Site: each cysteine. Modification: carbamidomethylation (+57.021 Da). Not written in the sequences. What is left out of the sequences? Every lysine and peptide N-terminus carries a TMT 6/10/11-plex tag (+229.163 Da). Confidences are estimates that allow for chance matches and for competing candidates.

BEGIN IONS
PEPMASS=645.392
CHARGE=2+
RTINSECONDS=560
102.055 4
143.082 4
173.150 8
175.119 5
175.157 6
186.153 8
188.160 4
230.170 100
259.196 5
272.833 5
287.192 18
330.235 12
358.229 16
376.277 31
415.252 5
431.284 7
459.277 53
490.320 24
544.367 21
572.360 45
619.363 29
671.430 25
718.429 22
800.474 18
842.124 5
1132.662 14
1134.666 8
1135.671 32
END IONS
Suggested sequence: GATIVENK - 0.99
Mods: only the fixed ones | Theoretical neutral mass: 1288.7756 Da | Intensity explained: 81% | Bonds covered: 7 of 7 | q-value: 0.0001 | Taxon: Danio rerio | Order not fixed by the main ion series: none
Assigned peaks: {"imm(E)": 102.055, "cleaved tag": 230.170, "a1": 259.196, "b1": 287.192, "a2": 330.235, "b2": 358.229, "y1": 376.277, "a3": 431.284, "b3": 459.277, "y2": 490.320, "a4": 544.367, "b4": 572.360, "y3": 619.363, "b5": 671.430, "y4": 718.429, "b6": 800.474}

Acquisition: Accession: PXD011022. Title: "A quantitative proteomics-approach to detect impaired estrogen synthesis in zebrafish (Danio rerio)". This one is from Danio rerio. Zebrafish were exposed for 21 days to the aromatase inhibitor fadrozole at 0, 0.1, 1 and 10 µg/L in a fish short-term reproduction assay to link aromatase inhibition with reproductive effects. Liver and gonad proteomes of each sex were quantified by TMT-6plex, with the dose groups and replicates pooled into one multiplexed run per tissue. Digestion enzyme: trypsin. Acquisition was done on Q Exactive.